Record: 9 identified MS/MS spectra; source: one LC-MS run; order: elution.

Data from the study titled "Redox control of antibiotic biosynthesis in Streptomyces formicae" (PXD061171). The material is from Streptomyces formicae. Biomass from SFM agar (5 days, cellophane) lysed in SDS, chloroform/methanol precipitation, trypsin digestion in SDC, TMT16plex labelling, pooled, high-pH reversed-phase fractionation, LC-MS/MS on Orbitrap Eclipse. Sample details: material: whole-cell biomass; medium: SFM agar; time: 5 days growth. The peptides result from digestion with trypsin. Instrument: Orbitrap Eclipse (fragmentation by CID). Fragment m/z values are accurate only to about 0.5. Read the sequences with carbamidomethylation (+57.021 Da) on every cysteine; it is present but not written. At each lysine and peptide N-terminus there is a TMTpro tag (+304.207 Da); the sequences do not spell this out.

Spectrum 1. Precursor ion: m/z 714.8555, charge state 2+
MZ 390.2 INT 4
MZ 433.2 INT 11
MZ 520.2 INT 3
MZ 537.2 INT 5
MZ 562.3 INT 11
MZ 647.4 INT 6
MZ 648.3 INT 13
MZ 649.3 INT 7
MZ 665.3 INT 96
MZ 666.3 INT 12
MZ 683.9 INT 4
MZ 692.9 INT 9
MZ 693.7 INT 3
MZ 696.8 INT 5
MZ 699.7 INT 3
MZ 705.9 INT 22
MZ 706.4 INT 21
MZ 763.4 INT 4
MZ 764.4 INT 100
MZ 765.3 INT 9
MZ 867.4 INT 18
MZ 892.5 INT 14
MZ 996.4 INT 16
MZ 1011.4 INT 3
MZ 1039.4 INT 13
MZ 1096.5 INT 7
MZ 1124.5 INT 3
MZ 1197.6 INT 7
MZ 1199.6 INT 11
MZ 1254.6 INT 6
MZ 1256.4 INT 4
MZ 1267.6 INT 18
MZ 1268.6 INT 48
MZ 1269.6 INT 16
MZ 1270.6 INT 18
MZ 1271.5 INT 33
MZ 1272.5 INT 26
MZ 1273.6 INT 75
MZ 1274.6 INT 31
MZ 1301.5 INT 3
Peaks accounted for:
- 390.2: y_4
- 537.2: y_5
- 665.3: y_6
- 867.4: y_8
- 996.4: y_9
- 433.2: b_1
- 562.3: b_2
- 649.3: b_3
- 764.4: b_4
- 892.5: b_5
- 1039.4: b_6
- 1096.5: b_7
- 1197.6: b_8
- 1254.6: b_9
- 520.2: y_5-NH3
- 647.4: y_6-H2O
- 648.3: y_6-NH3
- 763.4: y_7-NH3
- 1011.4: a_6
- 705.9: parent-H2O++
- 666.3: y_6 isotope
- 765.3: b_4 isotope
Matches:
- QESDQFGTGR, probability 99%
Mods: only the fixed ones
Source protein: Putative secreted protein (KY5_0172, A0A291Q0G6)

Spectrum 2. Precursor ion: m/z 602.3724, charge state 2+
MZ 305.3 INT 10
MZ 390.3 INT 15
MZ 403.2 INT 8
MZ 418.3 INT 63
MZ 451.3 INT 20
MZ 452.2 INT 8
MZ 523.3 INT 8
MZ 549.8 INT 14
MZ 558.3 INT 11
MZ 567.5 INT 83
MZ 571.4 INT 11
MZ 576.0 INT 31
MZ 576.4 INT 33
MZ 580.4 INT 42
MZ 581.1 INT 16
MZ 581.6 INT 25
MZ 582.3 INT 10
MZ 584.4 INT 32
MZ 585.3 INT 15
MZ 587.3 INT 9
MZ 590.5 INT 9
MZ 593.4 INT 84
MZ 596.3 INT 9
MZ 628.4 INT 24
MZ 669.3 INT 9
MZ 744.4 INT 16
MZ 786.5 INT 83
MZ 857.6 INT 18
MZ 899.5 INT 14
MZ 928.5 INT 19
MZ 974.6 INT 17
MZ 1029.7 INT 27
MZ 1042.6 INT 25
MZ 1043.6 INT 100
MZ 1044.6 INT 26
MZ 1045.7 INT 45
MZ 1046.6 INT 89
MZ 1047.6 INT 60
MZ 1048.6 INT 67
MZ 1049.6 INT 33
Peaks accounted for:
- 628.4: y_6
- 786.5: y_8
- 418.3: b_1
- 576.4: b_3
- 744.4: b_5
- 857.6: b_6
- 928.5: b_7
- 1029.7: b_8
- 558.3: b_3-H2O
- 390.3: a_1
- 593.4: parent-H2O++
Matches:
- IGTPALATR, probability 99%
Mods: only the fixed ones
Source protein: Serine hydroxymethyltransferase (glyA, A0A291QG22)

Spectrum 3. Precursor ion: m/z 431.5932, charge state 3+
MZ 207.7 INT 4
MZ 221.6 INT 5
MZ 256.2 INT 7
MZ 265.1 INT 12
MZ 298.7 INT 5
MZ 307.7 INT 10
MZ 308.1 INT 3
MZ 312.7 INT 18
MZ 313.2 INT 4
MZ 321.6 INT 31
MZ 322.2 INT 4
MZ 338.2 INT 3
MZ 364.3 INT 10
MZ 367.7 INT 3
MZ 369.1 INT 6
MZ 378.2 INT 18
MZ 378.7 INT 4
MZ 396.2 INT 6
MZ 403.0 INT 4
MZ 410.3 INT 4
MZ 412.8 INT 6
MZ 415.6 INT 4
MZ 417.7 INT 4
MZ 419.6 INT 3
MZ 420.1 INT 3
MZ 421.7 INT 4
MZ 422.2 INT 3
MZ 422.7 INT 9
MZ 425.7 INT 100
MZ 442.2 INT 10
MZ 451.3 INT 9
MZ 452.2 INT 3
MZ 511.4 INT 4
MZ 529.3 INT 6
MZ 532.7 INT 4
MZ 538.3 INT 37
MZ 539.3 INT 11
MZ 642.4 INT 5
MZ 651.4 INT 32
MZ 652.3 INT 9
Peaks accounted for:
- 338.2: y_2
- 451.3: y_3
- 538.3: y_4
- 651.4: y_5
- 442.2: b_1
- 221.6: b_1++
- 529.3: b_2
- 265.1: b_2++
- 642.4: b_3
- 321.6: b_3++
- 378.2: b_4++
- 425.7: parent-H2O+++
- 452.2: y_3 isotope
- 539.3: y_4 isotope
- 652.3: y_5 isotope
Matches:
- HSLISLYR, probability 99%
Mods: only the fixed ones
Source protein: Putative DNA-binding protein (KY5_1255, A0A291Q431)

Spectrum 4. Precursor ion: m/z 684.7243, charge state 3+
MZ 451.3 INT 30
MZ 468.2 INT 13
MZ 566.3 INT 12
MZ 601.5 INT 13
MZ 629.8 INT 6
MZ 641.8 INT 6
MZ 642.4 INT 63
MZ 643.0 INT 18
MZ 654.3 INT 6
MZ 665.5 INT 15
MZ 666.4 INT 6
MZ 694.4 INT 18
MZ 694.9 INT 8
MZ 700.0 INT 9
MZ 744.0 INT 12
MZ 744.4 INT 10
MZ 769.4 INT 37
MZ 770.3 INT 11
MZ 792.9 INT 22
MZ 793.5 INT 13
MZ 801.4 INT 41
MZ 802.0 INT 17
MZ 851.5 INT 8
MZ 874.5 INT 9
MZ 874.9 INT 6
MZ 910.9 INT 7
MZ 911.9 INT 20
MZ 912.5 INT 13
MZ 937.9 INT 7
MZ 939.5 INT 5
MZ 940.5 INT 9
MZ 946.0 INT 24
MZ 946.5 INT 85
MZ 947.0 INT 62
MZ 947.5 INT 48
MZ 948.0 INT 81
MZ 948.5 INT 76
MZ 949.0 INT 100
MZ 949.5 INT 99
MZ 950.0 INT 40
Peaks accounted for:
- 451.3: y_1
- 566.3: y_2
- 665.5: y_3
- 851.5: y_5
- 642.4: y_6++
- 700.0: y_7++
- 468.2: b_1
- 654.3: b_2
- 769.4: b_3
- 601.5: b_4++
- 629.8: b_5++
- 694.4: b_6++
- 744.0: b_7++
- 801.4: b_8++
- 666.4: y_3 isotope
- 770.3: b_3 isotope
Matches:
- YWDKGEVDK, probability 99%
Mods: only the fixed ones
Source protein: Pyruvate dehydrogenase E1 component beta subunit (KY5_4134, A0A291QC07)

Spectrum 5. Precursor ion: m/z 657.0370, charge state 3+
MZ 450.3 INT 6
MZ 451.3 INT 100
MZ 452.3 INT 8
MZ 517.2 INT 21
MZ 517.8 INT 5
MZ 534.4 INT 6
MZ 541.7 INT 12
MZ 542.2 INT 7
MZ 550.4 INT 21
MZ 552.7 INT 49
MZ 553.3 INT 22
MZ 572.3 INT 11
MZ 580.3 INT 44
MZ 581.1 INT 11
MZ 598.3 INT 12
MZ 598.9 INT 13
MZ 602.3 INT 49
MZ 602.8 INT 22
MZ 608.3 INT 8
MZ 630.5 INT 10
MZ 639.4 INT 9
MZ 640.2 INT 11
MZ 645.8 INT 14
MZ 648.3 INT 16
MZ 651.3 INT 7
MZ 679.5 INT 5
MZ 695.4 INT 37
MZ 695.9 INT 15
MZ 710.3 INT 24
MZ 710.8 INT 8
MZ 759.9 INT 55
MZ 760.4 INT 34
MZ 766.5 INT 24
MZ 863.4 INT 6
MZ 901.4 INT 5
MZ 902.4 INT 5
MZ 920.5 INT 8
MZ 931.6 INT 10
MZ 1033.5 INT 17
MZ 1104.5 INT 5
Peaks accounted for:
- 451.3: y_1
- 550.4: y_2
- 679.5: y_3
- 931.6: b_6
- 645.8: b_9++
- 710.3: b_10++
- 759.9: b_11++
- 920.5: y_5-NH3
- 572.3: b_8-H2O++
- 517.2: b_2 or b_7++
- 651.3: parent-H2O+++
- 452.3: y_1 isotope
Matches:
- IVEGEVTEEEVK, probability 90%
Mods: only the fixed ones
Source protein: CysO-cysteine peptidase (KY5_3053c, A0A291Q8M8)

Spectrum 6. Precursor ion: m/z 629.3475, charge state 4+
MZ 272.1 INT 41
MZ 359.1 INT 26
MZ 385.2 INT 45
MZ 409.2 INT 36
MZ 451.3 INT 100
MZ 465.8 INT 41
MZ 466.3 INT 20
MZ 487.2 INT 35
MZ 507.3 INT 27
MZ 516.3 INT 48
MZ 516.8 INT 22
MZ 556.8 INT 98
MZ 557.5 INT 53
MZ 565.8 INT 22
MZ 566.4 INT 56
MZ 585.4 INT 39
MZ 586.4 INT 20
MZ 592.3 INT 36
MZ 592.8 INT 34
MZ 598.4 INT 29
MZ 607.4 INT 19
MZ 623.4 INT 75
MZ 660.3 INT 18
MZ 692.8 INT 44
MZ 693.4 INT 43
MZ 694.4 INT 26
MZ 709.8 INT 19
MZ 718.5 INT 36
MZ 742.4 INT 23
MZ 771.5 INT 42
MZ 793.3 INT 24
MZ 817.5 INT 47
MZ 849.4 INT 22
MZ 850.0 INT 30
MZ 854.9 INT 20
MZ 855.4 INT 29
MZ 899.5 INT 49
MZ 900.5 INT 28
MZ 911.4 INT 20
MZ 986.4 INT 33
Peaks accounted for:
- 451.3: y_1
- 566.4: y_2
- 623.4: y_3
- 692.8: y_11++
- 742.4: y_12++
- 793.3: y_13++
- 849.4: y_14++
- 899.5: y_15++
- 718.5: b_4
- 817.5: b_5
- 854.9: b_14++
- 911.4: b_15++
Matches:
- VENAVITVDYNGAGLAGDK, probability 99%
Mods: only the fixed ones
Source protein: Secreted protein (KY5_4572c, A0A291QCS6)

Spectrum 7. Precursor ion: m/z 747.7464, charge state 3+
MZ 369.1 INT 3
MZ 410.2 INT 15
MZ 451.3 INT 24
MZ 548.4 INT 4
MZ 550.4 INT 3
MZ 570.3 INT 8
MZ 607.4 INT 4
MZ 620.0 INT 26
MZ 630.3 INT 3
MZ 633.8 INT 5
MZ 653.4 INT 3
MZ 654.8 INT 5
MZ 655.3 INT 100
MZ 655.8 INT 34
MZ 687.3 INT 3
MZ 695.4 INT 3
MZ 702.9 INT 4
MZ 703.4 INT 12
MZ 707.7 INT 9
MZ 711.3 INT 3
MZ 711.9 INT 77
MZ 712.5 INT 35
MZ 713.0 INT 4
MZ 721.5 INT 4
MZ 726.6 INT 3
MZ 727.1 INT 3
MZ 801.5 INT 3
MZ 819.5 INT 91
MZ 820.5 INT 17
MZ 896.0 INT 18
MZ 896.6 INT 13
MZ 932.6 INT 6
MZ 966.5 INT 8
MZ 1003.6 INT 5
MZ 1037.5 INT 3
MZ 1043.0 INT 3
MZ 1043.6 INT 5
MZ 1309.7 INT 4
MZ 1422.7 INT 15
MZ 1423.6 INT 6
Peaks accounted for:
- 451.3: y_1
- 550.4: y_2
- 607.4: y_3
- 819.5: y_5
- 410.2: y_5++
- 932.6: y_6
- 1003.6: y_7
- 570.3: b_8++
- 620.0: b_9++
- 1309.7: b_10
- 655.3: b_10++
- 1422.7: b_11
- 711.9: b_11++
- 896.0: b_15++
- 801.5: y_5-H2O
- 702.9: b_11-H2O++
- 820.5: y_5 isotope
- 1423.6: b_11 isotope
Matches:
- SGDEVFAEVALPDGVK, probability 90%
Mods: only the fixed ones
Source protein: Malonyl CoA-acyl carrier protein transacylase (KY5_7336, A0A291QLK1)

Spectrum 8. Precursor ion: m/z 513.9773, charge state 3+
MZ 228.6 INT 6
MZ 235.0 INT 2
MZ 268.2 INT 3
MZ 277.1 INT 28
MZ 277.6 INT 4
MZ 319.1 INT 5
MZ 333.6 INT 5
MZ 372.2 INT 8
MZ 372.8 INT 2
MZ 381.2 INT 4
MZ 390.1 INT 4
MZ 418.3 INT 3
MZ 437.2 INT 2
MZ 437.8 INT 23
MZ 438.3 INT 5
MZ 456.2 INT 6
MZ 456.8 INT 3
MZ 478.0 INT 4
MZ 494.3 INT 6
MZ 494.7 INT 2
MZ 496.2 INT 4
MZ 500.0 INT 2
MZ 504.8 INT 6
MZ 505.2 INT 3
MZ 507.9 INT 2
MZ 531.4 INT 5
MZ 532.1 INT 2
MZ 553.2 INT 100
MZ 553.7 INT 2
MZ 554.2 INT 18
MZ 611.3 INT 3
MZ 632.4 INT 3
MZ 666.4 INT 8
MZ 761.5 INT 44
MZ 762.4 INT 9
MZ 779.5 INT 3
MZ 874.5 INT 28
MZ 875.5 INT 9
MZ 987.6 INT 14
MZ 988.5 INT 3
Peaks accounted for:
- 319.1: y_3
- 456.2: y_4
- 228.6: y_4++
- 553.2: y_5
- 277.1: y_5++
- 666.4: y_6
- 333.6: y_6++
- 779.5: y_7
- 418.3: b_1
- 531.4: b_2
- 632.4: b_3
- 761.5: b_4
- 874.5: b_5
- 437.8: b_5++
- 987.6: b_6
- 494.3: b_6++
- 611.3: b_8++
- 268.2: y_5-H2O++
- 762.4: b_4 isotope
- 875.5: b_5 isotope
- 988.5: b_6 isotope
Matches:
- LLTELLPHSGR, probability 99%
Mods: only the fixed ones
Source protein: Putative periplasmic protein kinase ArgK and related GTPases of G3E family (KY5_0407, A0A291Q1P8)

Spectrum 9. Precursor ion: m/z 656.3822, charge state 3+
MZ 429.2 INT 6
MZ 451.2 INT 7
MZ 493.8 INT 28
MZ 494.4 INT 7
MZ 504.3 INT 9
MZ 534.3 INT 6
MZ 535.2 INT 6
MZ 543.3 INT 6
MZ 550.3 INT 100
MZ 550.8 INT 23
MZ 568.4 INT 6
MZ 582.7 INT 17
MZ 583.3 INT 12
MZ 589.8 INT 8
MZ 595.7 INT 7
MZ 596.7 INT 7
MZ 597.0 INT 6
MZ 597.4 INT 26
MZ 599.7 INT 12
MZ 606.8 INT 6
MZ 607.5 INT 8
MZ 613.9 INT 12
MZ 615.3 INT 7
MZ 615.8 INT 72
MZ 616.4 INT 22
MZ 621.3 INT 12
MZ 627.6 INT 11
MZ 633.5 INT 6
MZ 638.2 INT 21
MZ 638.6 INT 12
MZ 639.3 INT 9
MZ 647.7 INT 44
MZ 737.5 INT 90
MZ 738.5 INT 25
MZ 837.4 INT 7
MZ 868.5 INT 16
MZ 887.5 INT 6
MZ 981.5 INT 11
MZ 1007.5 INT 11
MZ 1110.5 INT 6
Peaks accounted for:
- 737.5: y_7
- 868.5: y_8
- 981.5: y_9
- 1110.5: y_10
- 493.8: b_7++
- 550.3: b_8++
- 615.8: b_9++
- 606.8: b_9-H2O++
- 738.5: y_7 isotope
Matches:
- GAPDLVEIMPAPIIAR, probability 90%
Mods: only the fixed ones
Source protein: Glycerol uptake operon antiterminator regulatory protein (KY5_0501, A0A291Q1C0)